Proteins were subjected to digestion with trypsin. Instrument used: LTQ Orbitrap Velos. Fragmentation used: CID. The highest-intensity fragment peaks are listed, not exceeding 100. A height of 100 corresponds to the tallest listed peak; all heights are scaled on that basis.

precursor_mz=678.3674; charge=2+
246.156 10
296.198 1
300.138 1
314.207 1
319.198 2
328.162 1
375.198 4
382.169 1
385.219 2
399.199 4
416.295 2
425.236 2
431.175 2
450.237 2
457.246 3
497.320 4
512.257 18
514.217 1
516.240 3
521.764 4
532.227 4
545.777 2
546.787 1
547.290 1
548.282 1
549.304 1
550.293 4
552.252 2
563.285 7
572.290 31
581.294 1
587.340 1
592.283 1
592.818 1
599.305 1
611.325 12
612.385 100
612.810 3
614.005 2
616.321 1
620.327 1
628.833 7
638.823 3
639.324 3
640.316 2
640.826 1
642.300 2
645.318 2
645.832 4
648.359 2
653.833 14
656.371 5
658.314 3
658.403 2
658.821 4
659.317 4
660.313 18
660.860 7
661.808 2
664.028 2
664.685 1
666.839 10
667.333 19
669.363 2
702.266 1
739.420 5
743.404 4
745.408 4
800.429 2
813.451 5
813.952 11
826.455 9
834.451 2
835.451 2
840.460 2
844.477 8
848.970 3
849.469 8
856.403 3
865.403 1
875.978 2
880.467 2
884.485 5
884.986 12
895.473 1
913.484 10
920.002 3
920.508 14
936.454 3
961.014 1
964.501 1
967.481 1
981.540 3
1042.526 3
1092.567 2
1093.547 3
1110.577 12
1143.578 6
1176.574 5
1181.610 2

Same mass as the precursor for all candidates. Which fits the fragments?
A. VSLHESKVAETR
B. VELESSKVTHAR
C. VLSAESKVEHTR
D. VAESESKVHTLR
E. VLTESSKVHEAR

Answer: E, VLTESSKVHEAR.

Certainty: high, 99%
Fragment matches:
  246.156 y2+
  375.198 y3+
  512.257 y4+
  611.325 y5+
  739.420 y6+
  826.455 y7+
  913.484 y8+
  457.246 y8++
  1042.526 y9+
  521.764 y9++
  1143.578 y10+
  572.290 y10++
  628.833 y11++
  314.207 b3+
  745.408 b7+
  844.477 b8+
  981.540 b9+
  1110.577 b10+
  1181.610 b11+
  895.473 y8-H2O+
  563.285 y10-H2O++
  296.198 b3-H2O+
  425.236 b4-H2O+
  599.305 b6-H2O+
  964.501 b9-NH3+
  1092.567 b10-H2O+
  1093.547 b10-NH3+
  546.787 b10-H2O++
  669.363 p-H2O++
  547.290 b10-H2O++ isotope